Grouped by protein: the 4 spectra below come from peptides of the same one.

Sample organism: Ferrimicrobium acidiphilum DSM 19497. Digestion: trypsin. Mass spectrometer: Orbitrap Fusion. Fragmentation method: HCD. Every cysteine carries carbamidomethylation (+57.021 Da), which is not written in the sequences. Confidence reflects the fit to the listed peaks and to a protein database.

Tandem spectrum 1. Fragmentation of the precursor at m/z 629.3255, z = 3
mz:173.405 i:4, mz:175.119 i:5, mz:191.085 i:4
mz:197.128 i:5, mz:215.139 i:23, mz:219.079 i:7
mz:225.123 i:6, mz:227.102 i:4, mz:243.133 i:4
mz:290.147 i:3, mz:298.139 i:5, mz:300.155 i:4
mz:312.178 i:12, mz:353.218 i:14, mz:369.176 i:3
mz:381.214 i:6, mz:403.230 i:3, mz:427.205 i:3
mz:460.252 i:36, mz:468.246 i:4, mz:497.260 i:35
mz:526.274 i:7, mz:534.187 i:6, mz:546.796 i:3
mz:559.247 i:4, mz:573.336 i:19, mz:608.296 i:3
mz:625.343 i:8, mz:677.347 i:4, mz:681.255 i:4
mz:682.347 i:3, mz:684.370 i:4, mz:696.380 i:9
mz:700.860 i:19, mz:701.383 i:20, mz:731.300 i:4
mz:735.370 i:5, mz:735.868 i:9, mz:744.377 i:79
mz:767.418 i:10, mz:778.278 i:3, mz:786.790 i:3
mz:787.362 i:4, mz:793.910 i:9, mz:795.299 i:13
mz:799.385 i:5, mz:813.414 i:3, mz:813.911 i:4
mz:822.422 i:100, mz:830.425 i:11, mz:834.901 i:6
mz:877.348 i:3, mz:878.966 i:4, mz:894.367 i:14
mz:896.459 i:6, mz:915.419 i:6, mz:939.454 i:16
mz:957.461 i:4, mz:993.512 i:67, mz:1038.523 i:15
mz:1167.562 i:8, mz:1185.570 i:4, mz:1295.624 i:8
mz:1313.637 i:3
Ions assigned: y1 +R = 175.12, y2 +D = 290.15, y3 +I = 403.23, y4 +G = 460.25, y5 +L = 573.34, y6 +Q = 701.38, y7 +E = 830.43, y12^2+ = 700.86, y13^2+ +S = 744.38, y14^2+ +V = 793.91, y15^2+ +G = 822.42, y16^2+ +L = 878.97, b2 +EL = 243.13, b3 +G = 300.16, b9 = 957.46, b11 +VE = 1185.57, b12 +Q = 1313.64, y6-17 = 684.37, y7-17 = 813.41, y13-18^2+ = 735.37, y13-17^2+ = 735.87, y15-17^2+ = 813.91, b2-18 = 225.12, b4-18 = 381.21, b5-18 = 468.25, b7-17 = 682.35, b9-18 = 939.45, b10-18 = 1038.52, b11-18 = 1167.56, b12-18 = 1295.62, a2 = 215.14
Likeliest peptide: ELGVSGREEVEQLGIDR
Assignment confidence: confident
Other contenders: none
Likely co-fragmented peptide: M(ox)AADEFNVPEAAVVDHR/3 at m/z 629.63, with b2 = 219.08, y2 = 312.18, y3 = 427.21, y4 = 526.27, b5 = 534.19, y5 = 625.34, b6 = 681.26, y6 = 696.38, y7 = 767.42, b7 = 795.30, b8 = 894.37, y8 = 896.46, y9 = 993.51

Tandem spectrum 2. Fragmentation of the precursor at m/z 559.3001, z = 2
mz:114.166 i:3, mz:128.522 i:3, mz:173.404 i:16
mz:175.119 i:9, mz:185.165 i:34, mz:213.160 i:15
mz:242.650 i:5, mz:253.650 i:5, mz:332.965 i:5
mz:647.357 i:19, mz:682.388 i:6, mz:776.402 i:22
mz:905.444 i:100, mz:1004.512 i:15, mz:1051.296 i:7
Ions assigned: y1 +R = 175.12, y5 = 647.36, y6 +E = 776.40, y7 +E = 905.44, y8 +V = 1004.51, b2 +LV = 213.16, a2 = 185.17
Likeliest peptide: LVEEMELVR
Assignment confidence: confident
Other contenders: none

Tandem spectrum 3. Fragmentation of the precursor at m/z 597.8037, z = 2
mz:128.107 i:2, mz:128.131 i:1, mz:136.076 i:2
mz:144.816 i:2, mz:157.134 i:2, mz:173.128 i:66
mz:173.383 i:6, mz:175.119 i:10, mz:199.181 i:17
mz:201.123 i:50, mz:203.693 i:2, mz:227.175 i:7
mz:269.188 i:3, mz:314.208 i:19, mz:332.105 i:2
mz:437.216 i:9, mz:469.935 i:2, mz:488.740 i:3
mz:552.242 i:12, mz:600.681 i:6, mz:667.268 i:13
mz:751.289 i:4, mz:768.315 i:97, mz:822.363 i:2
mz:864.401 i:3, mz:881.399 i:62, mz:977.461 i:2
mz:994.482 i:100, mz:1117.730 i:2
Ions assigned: y1 +R = 175.12, y3 +FD = 437.22, y4 +D = 552.24, y5 +D = 667.27, y6 +T = 768.32, y7 +I = 881.40, y8 +L = 994.48, b2 +TV = 201.12, b3 +L = 314.21, y6-17 = 751.29, y8-17 = 977.46, y8-18^2+ = 488.74, a2 = 173.13, int. LI-28 = 199.18, int. LI = 227.18
Likeliest peptide: TVLITDDFDR
Assignment confidence: confident
Other contenders: none

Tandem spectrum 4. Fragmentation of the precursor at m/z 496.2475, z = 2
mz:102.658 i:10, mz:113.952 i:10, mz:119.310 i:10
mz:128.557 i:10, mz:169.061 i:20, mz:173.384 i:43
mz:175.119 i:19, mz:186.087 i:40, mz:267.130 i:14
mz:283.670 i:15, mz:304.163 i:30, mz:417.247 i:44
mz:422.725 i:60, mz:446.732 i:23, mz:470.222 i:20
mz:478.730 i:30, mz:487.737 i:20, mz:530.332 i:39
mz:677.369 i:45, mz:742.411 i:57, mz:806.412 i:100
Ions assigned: y1 +R = 175.12, y2 +E = 304.16, y3 +L = 417.25, y4 +L = 530.33, y5 +M(ox) = 677.37, y6 +E = 806.41, b2 +GQ = 186.09, y6-64 = 742.41, b2-17 = 169.06, prec-17^2+ = 487.74
Likeliest peptide: GQEM(ox)LLER
Assignment confidence: confident
Other contenders: none

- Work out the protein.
  Isoleucine--tRNA ligase (ileS, A0A0D8FWJ5).

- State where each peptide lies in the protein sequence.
  ELGVSGREEVEQLGIDR (109-125), GQEMLLER (658-665), LVEEMELVR (828-836), TVLITDDFDR (885-894).

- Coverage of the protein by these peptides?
  Covered: 44 of 1070 residues = 4%.